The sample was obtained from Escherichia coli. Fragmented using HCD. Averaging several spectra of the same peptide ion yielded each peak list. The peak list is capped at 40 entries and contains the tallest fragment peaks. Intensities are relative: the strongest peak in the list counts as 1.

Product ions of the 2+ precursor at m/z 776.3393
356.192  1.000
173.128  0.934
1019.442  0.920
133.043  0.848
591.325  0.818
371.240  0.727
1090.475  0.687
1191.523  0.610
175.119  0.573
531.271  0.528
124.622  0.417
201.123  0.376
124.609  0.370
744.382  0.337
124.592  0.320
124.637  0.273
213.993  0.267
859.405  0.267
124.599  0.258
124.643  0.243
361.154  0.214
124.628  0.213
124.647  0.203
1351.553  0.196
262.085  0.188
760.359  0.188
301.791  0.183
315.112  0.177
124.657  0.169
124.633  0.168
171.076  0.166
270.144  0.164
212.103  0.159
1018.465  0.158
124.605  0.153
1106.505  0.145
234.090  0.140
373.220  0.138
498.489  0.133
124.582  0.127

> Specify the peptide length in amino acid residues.
Residues: 13.

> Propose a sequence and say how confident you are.
SLC[Carbamidomethyl]TAC[Carbamidomethyl]DNVC[Carbamidomethyl]PVR
Confidence: 99%

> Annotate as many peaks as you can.
y1 at 175.119; y3 at 371.240; y4 at 531.271; y6 at 744.382; y7 at 859.405; y8 at 1019.442; y9 at 1090.475; y10 at 1191.523; y11 at 1351.553; b2 at 201.123; b3 at 361.154; a2 at 173.128; int C[Carbamidomethyl]T-CO at 234.090; int C[Carbamidomethyl]T at 262.085; Imm-C(cam) at 133.043

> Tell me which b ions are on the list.
b2 and b3.

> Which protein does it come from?
Uncharacterized electron transport protein YkgF (ykgF, P77536), residues 363 to 375.